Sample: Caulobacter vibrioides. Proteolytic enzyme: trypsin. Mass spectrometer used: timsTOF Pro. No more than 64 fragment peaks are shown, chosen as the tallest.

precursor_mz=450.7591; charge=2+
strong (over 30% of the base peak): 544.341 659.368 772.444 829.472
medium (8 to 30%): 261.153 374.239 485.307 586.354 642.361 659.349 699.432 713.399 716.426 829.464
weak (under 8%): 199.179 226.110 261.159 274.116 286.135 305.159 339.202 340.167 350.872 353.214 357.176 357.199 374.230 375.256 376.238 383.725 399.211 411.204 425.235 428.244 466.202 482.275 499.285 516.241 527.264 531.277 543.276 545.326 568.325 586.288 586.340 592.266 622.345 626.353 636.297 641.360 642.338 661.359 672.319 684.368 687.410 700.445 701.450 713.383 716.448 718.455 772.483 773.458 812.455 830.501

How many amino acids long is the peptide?
The peptide is 9 residues long.

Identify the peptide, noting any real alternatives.
AGLDGIINK [99%]

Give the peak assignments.
261.15 -> y2, 286.14 -> int GLD, 357.18 -> b4, 374.24 -> y3, 544.34 -> y5, 622.35 -> b7-H2O, 641.36 -> y6-H2O, 642.34 -> y6-NH3, 659.37 -> y6, 772.44 -> y7, 812.46 -> y8-NH3, 829.47 -> y8

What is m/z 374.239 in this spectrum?
At m/z 374.239: y3, corresponding to the last 3 residues (INK), charge 1+.

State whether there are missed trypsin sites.
Zero.